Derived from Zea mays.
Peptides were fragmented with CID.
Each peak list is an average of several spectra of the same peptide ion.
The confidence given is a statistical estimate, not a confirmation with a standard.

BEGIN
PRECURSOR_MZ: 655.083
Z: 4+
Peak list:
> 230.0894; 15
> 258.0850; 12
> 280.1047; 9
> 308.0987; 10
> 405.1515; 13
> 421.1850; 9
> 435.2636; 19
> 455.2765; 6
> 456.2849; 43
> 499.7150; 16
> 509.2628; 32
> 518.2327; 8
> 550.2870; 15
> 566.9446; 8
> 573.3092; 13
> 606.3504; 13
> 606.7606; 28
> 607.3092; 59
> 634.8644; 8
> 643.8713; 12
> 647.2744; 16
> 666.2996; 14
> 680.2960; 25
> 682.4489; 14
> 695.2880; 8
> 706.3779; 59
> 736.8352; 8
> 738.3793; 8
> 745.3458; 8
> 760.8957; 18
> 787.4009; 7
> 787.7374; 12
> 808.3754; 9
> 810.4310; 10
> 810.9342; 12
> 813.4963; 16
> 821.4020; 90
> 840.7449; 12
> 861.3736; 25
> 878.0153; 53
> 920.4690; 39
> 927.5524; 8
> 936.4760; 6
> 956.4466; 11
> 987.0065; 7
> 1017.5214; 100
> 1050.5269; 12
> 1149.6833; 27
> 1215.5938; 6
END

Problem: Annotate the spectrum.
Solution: 230.0894 = a2 | 258.0850 = b2 | 280.1047 = C[Carbamidomethyl]F-CO internal | 308.0987 = C[Carbamidomethyl]F internal | 405.1515 = b3 | 421.1850 = C[Carbamidomethyl]FL internal | 435.2636 = y3 | 499.7150 = b8 2+ | 509.2628 = y9 2+ | 518.2327 = b4 | 550.2870 = y4 | 573.3092 = y10 2+ | 606.7606 = b10 2+ | 607.3092 = y5 | 647.2744 = b5 | 680.2960 = b11 2+ | 706.3779 = y6 | 736.8352 = b12 2+ | 738.3793 = y19 3+ | 760.8957 = y13 2+ | 787.4009 = y20 3+ | 787.7374 = y20 3+ isotope | 810.4310 = y14 2+ | 810.9342 = y14 2+ isotope | 821.4020 = y7 | 840.7449 = y21 3+ | 861.3736 = b7 | 920.4690 = y8 | 936.4760 = y16 2+ | 956.4466 = b16 2+ | 1017.5214 = y9 | 1050.5269 = y18 2+

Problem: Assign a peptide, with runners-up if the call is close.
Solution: {"PC[Carbamidomethyl]FLEVDHVDFLKPVDVGDFLR": 0.99}

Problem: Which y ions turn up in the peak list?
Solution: y3, y4, y5, y6, y7, y8, y9, y10, y13, y14, y16, y18, y19, y20 and y21.

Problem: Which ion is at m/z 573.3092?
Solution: The peak at m/z 573.3092 is the ion y10 2+, which here means the last 10 residues (KPVDVGDFLR), charge 2+.

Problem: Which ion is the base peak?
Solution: That's y9 at m/z 1017.5214, in other words the last 9 residues (PVDVGDFLR), charge 1+.

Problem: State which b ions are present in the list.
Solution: b2, b3, b4, b5, b7, b8, b10, b11, b12 and b16.